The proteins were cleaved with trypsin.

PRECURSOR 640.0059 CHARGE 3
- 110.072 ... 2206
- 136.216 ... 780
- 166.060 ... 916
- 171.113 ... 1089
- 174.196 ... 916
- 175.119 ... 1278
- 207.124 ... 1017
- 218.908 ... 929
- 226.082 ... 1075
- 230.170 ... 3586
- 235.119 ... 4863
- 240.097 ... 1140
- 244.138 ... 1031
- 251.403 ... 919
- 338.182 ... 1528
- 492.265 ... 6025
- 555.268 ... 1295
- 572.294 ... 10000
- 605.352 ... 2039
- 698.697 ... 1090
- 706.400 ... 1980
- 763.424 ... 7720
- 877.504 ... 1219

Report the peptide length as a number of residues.
14 residues long.

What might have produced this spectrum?
[TMT6plex]-FN[Deamidated]LTGLNEQVPHYR (confidence 0.98)

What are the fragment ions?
{"175.119": "y1+", "338.182": "y2+", "572.294": "y4+", "492.265": "b2+", "605.352": "b3+", "706.400": "b4+", "763.424": "b5+", "555.268": "y4-NH3+", "171.113": "int GL", "207.124": "int PH-CO", "235.119": "int PH", "110.072": "imm. H", "230.170": "cleaved tag"}